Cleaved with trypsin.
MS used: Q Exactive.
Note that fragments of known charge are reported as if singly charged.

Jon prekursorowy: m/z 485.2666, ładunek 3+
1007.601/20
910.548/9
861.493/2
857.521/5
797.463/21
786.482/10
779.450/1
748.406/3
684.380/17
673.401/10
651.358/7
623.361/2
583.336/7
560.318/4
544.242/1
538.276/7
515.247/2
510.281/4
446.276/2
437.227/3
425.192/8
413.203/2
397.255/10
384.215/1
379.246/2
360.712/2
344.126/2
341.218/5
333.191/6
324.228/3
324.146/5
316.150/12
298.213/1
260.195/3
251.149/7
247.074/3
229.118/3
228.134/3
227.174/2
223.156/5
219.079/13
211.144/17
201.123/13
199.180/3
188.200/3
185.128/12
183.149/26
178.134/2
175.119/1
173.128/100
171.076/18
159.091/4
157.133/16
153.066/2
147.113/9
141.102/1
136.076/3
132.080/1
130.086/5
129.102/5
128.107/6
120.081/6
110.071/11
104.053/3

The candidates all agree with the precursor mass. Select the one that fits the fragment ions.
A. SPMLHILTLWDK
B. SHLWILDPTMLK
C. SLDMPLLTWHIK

C

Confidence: 99%
Peak annotations: 147.113 is y1 +K, 260.195 is y2 +I, 397.255 is y3 +H, 583.336 is y4 +W, 684.380 is y5 +T, 797.463 is y6 +L, 910.548 is y7 +L, 1007.601 is y8 +P, 201.123 is b2 +SL, 316.150 is b3 +D, 544.242 is b5 +MP, 129.102 is y1-H2O, 130.086 is y1-NH3, 379.246 is y3-H2O, 779.450 is y6-H2O, 173.128 is a2, 183.149 is PL-CO internal, 199.180 is LL-CO internal, 211.144 is PL internal, 219.079 is DM-CO internal, 223.156 is HI-CO internal, 227.174 is LL internal, 229.118 is LD internal, 247.074 is DM internal, 251.149 is HI internal, 324.146 is WH internal, 324.228 is PLL internal, 344.126 is DMP internal, 425.192 is TWH internal, 437.227 is WHI internal, 538.276 is LTWH internal, 104.053 is Imm-M, 110.071 is Imm-H, 159.091 is Imm-W